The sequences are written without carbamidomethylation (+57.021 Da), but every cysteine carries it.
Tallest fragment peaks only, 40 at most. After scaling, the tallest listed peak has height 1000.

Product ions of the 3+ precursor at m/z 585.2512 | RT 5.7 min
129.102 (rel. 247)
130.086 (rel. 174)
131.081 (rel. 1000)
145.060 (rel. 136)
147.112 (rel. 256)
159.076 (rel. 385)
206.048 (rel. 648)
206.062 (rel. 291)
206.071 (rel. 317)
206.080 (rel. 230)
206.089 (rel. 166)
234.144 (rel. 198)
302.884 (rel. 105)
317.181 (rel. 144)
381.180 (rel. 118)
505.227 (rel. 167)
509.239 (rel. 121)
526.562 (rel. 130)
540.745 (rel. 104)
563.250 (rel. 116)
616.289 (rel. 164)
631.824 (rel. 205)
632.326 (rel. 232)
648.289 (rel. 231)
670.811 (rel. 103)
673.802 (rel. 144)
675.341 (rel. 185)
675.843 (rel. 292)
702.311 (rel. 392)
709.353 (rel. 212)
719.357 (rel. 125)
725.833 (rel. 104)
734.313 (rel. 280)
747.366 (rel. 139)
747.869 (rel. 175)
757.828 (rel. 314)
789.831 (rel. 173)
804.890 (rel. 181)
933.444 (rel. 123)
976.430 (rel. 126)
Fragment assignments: 147.112 y1 +K, 234.144 y2 +S, 381.180 y3 +M(+15.99), 509.239 y4 +Q, 709.353 y6 +SL, 933.444 y8 +SH, 540.745 y9 2+ +M(+15.99), 648.289 y11 2+ +SQ, 734.313 y13 2+ +GD, 159.076 b2 +SA, 129.102 y1-H2O, 130.086 y1-NH3, 317.181 y3-CH4SO, 616.289 y11-CH4SO 2+, 702.311 y13-CH4SO 2+, 789.831 y14-NH3 2+, 131.081 a2
Proposed peptide: SAQGDSQM(+15.99)SHSLQM(+15.99)SK (very strong, 99%)
Modifications: oxidation on M8 and oxidation on M14 | Monoisotopic mass: 1752.7407 Da | Bond coverage: 10 of 15 | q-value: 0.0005 | From protein: Nebulin-related-anchoring protein (Nrap, Q80XB4) | Species: Mus musculus | Neutral mass: 1752.732 Da

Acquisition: This sample is of Mus musculus origin. Experimental condition: genotype: wild type; treatment: anti-MCCA antibody pull-down. The proteins underwent trypsin digestion. Measured on Q Exactive (HCD).